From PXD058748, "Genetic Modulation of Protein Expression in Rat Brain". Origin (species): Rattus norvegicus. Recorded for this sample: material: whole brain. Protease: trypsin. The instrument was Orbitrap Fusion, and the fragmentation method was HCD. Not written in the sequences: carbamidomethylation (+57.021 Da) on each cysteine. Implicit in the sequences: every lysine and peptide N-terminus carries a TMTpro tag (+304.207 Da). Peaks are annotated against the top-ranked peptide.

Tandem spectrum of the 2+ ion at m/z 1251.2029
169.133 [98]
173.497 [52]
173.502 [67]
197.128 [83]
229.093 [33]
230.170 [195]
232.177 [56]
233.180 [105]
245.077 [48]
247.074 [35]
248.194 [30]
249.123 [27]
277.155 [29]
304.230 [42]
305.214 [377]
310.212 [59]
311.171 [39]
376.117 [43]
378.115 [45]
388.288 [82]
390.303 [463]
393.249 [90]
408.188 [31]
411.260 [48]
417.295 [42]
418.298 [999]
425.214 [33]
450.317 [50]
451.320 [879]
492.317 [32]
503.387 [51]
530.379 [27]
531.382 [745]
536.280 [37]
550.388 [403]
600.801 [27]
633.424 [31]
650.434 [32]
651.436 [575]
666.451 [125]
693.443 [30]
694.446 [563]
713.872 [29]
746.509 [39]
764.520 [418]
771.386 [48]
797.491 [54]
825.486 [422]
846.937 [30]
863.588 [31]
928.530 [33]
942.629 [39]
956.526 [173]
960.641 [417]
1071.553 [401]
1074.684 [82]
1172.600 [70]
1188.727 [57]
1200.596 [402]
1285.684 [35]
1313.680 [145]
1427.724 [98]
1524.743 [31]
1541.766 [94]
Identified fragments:
451.320 → y_1 +K
550.388 → y_2 +V
651.436 → y_3 +T
764.520 → y_4 +L
863.588 → y_5 +V
960.641 → y_6 +P
1074.684 → y_7 +N
1188.727 → y_8 +N
418.298 → b_1 +I
531.382 → b_2 +L
694.446 → b_3 +Y
825.486 → b_4 +M
956.526 → b_5 +M
1071.553 → b_6 +D
1200.596 → b_7 +E
1313.680 → b_8 +I
1427.724 → b_9 +N
1541.766 → b_10 +N
633.424 → y_3-H2O
746.509 → y_4-H2O
942.629 → y_6-H2O
1524.743 → b_10-NH3
390.303 → a_1
503.387 → a_2
666.451 → a_3
797.491 → a_4
928.530 → a_5
1172.600 → a_7
1285.684 → a_8
169.133 → internal PV-CO
197.128 → internal PV
229.093 → internal NN
245.077 → internal DE
247.074 → internal MD
277.155 → internal LY
310.212 → internal PVL
311.171 → internal NPV
376.117 → internal MDE
378.115 → internal MMD
411.260 → internal PVLT
425.214 → internal NNPV
305.214 → cleaved tag
Suggested sequence: ILYMMDEINNPVLTVK
Match confidence: almost certain
PTMs: only the fixed ones
Elemental formula: C101[13C]14H191N21[15N]4O31S2
Monoisotopic mass: 2500.3930 Da
Cleavages seen: 15 of 15
Precursor neutral mass: 2500.391 Da